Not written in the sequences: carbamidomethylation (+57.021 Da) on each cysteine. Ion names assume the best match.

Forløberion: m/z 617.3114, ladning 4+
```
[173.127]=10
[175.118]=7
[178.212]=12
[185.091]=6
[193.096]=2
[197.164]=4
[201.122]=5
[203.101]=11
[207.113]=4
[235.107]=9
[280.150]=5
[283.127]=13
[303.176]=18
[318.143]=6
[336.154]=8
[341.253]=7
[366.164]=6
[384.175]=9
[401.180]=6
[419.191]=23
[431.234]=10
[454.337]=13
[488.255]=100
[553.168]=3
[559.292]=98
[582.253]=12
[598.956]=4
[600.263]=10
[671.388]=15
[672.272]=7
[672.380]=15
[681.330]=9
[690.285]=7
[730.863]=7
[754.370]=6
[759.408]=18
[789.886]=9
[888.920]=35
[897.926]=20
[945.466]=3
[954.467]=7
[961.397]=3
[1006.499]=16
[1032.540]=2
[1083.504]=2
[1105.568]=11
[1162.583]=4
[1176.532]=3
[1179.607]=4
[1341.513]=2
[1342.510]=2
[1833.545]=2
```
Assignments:
| m/z | ion |
|---|---|
| 175.118 | y1 |
| 303.176 | y3 |
| 431.234 | y4 |
| 488.255 | y5 |
| 559.292 | y6 |
| 280.150 | y6^2+ |
| 672.380 | y7 |
| 759.408 | y8 |
| 1176.532 | y12 |
| 681.330 | y14^2+ |
| 730.863 | y15^2+ |
| 341.253 | b3 |
| 454.337 | b4 |
| 671.388 | b6 |
| 1006.499 | b9 |
| 1105.568 | b10 |
| 1162.583 | b11 |
| 754.370 | b14^2+ |
| 789.886 | b15^2+ |
| 897.926 | b17^2+ |
| 598.956 | b17^3+ |
| 954.467 | b18^2+ |
| 888.920 | b17-H2O^2+ |
| 945.466 | b18-H2O^2+ |
| 173.127 | internal SL-CO |
| 201.122 | internal SL |
Peptide call: KVLICGYGDVGKGCAESLAGQGAR
Match confidence: 99%
Elemental formula: C103H172N32O34S2
Theoretical neutral mass: 2465.2155 Da
Mass error: +0.4 ppm
Explained intensity: 72%
Bonds covered: 16 of 23
Protein: Adenosylhomocysteinase (ahcY, A4ZHR8)
Position in protein: 268-291
Taxon: Mycolicibacterium smegmatis
Observed mass: 2465.216 Da
Stretches of unproven order: K1-L3, C5-G6, Y7-D9, G13-C14, G22-A23

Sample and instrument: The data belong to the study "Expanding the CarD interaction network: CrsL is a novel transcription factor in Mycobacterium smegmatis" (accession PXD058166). Sampled organism(s): Mycolicibacterium smegmatis. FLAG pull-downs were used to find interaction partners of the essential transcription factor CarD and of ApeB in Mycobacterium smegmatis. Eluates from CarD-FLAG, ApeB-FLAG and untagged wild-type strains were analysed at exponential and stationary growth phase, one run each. Sample conditions: material: cells; genotype: ApeB-FLAG; treatment: anhydrotetracycline induction; dose: 10 ng/mL anhydrotetracycline; time: stationary phase (24 h); medium: Middlebrook 7H9 with 0.2% glycerol and 0.05% Tween 80; extract: anti-FLAG immunoprecipitation eluate. For digestion, trypsin was used. Fragmentation: HCD; instrument: Orbitrap Fusion Lumos.